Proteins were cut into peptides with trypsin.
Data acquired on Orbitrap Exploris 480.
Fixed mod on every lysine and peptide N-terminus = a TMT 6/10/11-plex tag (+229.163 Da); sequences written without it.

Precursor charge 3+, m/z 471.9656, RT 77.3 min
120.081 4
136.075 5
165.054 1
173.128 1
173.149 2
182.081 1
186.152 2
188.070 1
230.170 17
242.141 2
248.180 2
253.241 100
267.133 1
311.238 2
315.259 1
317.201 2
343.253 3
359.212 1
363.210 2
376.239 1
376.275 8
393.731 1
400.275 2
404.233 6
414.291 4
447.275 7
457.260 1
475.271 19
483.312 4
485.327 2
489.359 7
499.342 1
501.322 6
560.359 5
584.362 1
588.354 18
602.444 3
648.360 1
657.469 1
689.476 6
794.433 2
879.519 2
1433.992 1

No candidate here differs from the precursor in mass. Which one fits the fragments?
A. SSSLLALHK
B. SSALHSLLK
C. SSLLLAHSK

B (SSALHSLLK).

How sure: 99%
Ions assigned: 230.17 = cleaved tag | 317.20 = b(1)+ | 363.21 = b(5)++ | 376.24 = a(2)+ | 376.28 = y(1)+ | 404.23 = b(2)+ | 447.28 = a(3)+ | 457.26 = b(3)-H2O+ | 475.27 = b(3)+ | 489.36 = y(2)+ | 560.36 = a(4)+ | 588.35 = b(4)+ | 602.44 = y(3)+ | 689.48 = y(4)+ | 794.43 = b(6)-H2O+